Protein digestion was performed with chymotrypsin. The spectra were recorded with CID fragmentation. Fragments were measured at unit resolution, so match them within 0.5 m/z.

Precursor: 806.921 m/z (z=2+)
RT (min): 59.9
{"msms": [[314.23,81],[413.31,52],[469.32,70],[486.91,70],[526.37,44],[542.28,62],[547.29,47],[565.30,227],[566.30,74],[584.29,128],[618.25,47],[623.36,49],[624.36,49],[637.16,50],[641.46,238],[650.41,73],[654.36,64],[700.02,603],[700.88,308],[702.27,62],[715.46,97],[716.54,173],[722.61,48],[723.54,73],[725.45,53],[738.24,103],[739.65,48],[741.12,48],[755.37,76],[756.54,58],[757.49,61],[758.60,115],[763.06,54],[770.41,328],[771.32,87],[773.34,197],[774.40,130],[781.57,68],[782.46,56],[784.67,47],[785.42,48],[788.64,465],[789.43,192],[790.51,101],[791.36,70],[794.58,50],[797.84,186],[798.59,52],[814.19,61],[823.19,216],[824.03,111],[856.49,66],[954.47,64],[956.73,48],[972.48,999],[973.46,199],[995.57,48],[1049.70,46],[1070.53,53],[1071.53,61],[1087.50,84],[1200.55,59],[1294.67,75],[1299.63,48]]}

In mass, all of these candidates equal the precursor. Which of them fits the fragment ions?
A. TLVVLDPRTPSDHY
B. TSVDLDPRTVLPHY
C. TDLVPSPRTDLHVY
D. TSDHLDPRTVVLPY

Option A, TLVVLDPRTPSDHY.

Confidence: 0.99
Peak identities:
314.23	b3
413.31	b4
486.91	y8++
526.37	b5
618.25	y5
623.36	b6-H2O
641.46	b6
650.41	y11++
700.02	y12++
702.27	y6-NH3
716.54	b13++
797.84	prec-H2O++
954.47	y8-H2O
972.48	y8
973.46	y8 13C
995.57	b9
1070.53	y9-NH3
1087.50	y9
1200.55	y10
1294.67	b12
1299.63	y11